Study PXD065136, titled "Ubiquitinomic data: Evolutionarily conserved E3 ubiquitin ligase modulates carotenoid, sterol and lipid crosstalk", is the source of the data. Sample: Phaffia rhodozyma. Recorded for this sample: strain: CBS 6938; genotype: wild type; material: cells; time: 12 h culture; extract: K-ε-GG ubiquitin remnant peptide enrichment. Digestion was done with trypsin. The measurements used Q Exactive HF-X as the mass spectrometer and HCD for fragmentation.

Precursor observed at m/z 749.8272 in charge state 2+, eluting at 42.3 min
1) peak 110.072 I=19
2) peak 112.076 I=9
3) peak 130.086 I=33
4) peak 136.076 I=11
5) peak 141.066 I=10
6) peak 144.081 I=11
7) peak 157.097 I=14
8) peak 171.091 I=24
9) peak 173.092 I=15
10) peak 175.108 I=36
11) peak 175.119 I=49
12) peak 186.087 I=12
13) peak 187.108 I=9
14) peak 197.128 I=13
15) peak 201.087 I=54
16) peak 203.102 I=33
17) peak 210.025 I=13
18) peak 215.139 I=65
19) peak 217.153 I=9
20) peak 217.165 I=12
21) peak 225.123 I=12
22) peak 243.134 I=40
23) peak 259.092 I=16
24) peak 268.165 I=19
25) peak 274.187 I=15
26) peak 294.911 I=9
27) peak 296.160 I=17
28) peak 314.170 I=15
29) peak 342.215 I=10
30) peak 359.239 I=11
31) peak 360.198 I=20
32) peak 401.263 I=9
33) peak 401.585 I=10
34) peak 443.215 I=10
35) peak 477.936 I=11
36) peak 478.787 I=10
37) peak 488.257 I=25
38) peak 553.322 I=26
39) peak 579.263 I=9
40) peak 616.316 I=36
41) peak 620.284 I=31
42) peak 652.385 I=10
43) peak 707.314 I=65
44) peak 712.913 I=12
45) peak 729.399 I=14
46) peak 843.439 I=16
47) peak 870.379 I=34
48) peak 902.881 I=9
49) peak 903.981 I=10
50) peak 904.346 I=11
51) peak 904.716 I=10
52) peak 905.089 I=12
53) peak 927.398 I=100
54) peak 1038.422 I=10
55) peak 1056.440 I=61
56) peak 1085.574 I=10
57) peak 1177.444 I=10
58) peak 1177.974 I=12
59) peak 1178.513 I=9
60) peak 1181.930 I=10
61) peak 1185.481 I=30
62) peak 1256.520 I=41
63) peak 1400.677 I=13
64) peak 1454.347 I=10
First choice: ELAEEGYSGC(cam)EVR, 99%
Elemental formula: C61H95N17O25S | Calculated mass: 1497.6406 Da | Share of listed intensity explained: 52% | Backbone bonds with an ion: 9 of 12 | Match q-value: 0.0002
Identified fragments:
mz,ion
136.08,imm(Y)
173.09,int AE-CO
175.12,y1
201.09,int AE
215.14,a2
225.12,b2-H2O
243.13,b2
259.09,int EE
274.19,y2
296.16,b3-H2O
314.17,b3
443.22,b4
620.28,y5
707.31,y6
870.38,y7
927.40,y8
1038.42,y9-H2O
1056.44,y9
1185.48,y10
1256.52,y11